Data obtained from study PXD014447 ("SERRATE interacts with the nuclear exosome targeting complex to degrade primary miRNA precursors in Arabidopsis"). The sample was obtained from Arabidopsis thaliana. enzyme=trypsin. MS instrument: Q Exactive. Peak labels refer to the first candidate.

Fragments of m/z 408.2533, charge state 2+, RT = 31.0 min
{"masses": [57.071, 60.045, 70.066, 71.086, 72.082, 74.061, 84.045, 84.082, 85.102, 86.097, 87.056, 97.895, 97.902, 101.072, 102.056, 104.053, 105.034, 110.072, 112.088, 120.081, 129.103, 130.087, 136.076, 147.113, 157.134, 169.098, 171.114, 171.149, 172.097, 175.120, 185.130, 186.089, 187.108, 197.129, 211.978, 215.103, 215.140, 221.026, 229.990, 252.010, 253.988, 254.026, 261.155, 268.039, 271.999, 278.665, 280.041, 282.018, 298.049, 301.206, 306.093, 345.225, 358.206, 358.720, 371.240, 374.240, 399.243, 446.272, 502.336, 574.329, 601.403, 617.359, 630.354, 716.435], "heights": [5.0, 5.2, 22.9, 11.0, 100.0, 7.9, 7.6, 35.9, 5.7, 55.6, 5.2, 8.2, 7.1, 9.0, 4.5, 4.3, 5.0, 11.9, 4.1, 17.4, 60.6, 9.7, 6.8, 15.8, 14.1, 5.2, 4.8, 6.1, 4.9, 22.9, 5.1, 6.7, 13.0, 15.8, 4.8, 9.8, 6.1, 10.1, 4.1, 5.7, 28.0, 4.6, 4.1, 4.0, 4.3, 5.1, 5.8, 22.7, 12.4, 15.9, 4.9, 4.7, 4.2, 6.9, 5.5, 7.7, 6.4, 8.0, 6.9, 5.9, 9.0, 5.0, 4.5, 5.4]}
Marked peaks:
* 72.082 = imm(V)
* 84.082 = imm(K-NH3)
* 86.097 = imm(L/I)
* 87.056 = imm(N)
* 129.103 = y1-H2O
* 130.087 = y1-NH3
* 147.113 = y1
* 187.108 = a2
* 215.103 = b2
* 261.155 = y2
* 301.206 = y5^2+
* 358.720 = y6^2+
* 374.240 = y3
* 502.336 = y4
* 601.403 = y5
* 716.435 = y6
Assignment: VDVKLNK
Match probability: 0.99
Chemical formula: C36H66N10O11 | Bond coverage: 6 of 6 | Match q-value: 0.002 | Neutral mass: 814.492 Da | Residues the ladder does not order: none